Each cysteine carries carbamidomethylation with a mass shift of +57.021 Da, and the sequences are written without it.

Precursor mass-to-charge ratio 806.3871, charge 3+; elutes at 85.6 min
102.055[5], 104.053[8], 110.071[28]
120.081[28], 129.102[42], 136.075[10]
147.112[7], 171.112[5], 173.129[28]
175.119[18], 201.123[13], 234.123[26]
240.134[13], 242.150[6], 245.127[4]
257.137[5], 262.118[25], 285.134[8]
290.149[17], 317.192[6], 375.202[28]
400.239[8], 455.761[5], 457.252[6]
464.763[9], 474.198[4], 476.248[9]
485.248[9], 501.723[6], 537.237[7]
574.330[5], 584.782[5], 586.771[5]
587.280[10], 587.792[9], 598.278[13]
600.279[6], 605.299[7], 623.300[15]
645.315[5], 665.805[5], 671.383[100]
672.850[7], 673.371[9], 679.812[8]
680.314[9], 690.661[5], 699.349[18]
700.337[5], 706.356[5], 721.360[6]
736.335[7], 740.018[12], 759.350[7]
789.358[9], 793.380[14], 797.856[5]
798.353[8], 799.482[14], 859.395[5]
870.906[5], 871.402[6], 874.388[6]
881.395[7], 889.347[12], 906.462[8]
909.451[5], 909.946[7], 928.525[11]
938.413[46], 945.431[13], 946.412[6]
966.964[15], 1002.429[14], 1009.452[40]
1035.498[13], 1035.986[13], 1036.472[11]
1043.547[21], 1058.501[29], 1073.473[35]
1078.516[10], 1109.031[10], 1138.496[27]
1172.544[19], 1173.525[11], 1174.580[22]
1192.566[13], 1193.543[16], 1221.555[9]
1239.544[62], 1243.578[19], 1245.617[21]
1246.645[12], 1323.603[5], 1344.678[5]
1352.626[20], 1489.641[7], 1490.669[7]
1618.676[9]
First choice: SIFHDCELAVAMDEKPSQALR (toss-up) or SLFHDCELAVAMDEKPSQALR (toss-up)
Precursor neutral mass: 2416.139 Da
Fragment ions (best match): {"102.06": "E immonium", "104.05": "M immonium", "110.07": "H immonium", "120.08": "F immonium", "171.11": "int. AV", "173.13": "a_2", "175.12": "y_1", "201.12": "b_2", "234.12": "b_4-H2O^2+", "242.15": "int. AVA", "257.14": "int. FH-CO", "285.13": "int. FH", "400.24": "y_7^2+", "455.76": "y_8-H2O^2+", "457.25": "a_4", "464.76": "y_8^2+", "474.20": "int. CELA", "485.25": "b_4", "501.72": "b_8^2+", "537.24": "b_9^2+", "574.33": "y_5", "586.77": "b_10^2+", "587.79": "y_10^2+", "600.28": "b_5", "671.38": "y_6", "672.85": "y_12^2+", "690.66": "y_18^3+", "736.34": "b_13-H2O^2+", "799.48": "y_7", "889.35": "b_7", "909.45": "y_16^2+", "909.95": "y_16^2+ isotope", "928.53": "y_8", "966.96": "y_17^2+", "1002.43": "b_8", "1035.50": "y_18^2+", "1043.55": "y_9", "1073.47": "b_9", "1109.03": "y_19^2+", "1172.54": "b_10", "1174.58": "y_10", "1243.58": "b_11", "1245.62": "y_11", "1344.68": "y_12", "1489.64": "b_13", "1618.68": "b_14"}
Another precursor seems to contribute: NFLTEAGCEQFAAR (2+), giving b_2 262.12, y_3 317.19, b_3 375.20, b_4 476.25, y_6 721.36, y_7 881.40, y_8 938.41, y_9 1009.45, y_10 1138.50, y_11 1239.54, y_12 1352.63

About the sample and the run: The protease used was trypsin. Instrument used: Orbitrap Exploris 480. Fragmentation used: HCD.